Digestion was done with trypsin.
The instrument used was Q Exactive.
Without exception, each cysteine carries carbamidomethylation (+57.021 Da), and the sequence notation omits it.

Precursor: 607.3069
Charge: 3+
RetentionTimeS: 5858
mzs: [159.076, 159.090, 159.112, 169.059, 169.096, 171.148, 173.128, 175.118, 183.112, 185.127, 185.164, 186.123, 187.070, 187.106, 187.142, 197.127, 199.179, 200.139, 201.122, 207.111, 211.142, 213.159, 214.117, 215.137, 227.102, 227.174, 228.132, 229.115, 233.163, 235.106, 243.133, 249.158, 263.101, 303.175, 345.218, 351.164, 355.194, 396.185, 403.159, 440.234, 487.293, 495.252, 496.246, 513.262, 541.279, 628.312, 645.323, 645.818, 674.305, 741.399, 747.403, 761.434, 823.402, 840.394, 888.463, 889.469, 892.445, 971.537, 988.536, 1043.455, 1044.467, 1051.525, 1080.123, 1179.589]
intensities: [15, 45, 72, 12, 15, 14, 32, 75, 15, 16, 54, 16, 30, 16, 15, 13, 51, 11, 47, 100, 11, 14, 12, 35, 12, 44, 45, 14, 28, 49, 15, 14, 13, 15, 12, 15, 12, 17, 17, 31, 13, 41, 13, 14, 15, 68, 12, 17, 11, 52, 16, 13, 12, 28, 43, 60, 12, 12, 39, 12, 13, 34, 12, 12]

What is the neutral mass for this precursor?
1818.899 Da, found by subtracting 1.00728 from the m/z and multiplying the difference by 3.

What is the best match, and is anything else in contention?
- EGLNVQQYFISTHGAR 0.99

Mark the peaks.
a2 at 159.08, b2-H2O at 169.06, y1 at 175.12, b2 at 187.07, y3 at 303.18, b4-H2O at 396.19, y4 at 440.23, b5-H2O at 495.25, b5 at 513.26, y5 at 541.28, y6 at 628.31, y11-H2O++ at 645.32, y11-NH3++ at 645.82, y7 at 741.40, b15++ at 823.40, y8 at 888.46, y9 at 1051.53, y10 at 1179.59

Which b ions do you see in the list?
b2, b5 and b15.

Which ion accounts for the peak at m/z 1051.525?
That peak, m/z 1051.525, is y9: the last 9 residues (YFISTHGAR), charge 1+.

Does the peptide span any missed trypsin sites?
The peptide contains none.